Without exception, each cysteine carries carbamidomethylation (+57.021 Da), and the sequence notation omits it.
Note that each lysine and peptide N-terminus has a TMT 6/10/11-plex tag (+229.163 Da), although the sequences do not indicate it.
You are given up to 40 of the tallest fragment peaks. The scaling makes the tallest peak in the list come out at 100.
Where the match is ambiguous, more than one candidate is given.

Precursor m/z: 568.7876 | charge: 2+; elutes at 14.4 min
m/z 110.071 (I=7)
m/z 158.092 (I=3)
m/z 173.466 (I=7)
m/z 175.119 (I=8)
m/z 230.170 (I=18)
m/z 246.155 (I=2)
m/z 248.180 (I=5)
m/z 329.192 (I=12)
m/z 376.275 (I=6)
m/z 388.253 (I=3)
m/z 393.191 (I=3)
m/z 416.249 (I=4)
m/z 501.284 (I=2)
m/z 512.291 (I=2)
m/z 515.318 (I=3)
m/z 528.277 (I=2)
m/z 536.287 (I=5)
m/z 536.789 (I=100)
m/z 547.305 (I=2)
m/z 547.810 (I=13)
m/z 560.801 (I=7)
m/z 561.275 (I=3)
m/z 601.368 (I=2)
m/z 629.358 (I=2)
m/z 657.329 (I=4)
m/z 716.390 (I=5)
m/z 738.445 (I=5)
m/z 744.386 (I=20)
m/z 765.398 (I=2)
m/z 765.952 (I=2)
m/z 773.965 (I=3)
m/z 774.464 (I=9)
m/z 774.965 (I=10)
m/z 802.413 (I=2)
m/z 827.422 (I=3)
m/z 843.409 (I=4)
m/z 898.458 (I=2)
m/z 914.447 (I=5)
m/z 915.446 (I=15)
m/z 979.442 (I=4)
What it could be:
  WVNDM[Oxidation]AR - 99%
Mods: oxidation on M5
Molecular formula: C46[13C]4H78N13[15N]O14S
Calculated mass: 1135.5647 Da
Share of listed intensity explained: 61%
Backbone bonds with an ion: 6 of 6
Source protein: Trehalose synthase-like protein (CTHT_0019540, G0S338)
Position in protein: 980-986
Observed mass: 1135.561 Da
Identified fragments:
y1 +R 175.119
y2 +A 246.155
y3 +M[Oxidation] 393.191
b1 +W 416.249
b2 +V 515.318
b3 +N 629.358
b4 +D 744.386
y1-NH3 158.092
y3-CH4SO 329.192
y6-CH4SO 657.329
b5-CH4SO 827.422
b6-CH4SO 898.458
a1 388.253
a3 601.368
a4 716.390
prec-CH4SO^2 536.789
whole tag 230.170

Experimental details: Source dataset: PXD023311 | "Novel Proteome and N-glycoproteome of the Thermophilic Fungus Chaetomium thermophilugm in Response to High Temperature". Sample source (organism): Thermochaetoides thermophila. Experimental condition: strain: CGMCC 3.17990; material: mycelium; medium: CCM medium; time: 3 days growth; temperature: 30, 50 and 55 °C mixed in one TMT set; fraction: 4. Protein digestion was performed with trypsin. The measurements used Q Exactive Plus as the mass spectrometer and HCD for fragmentation.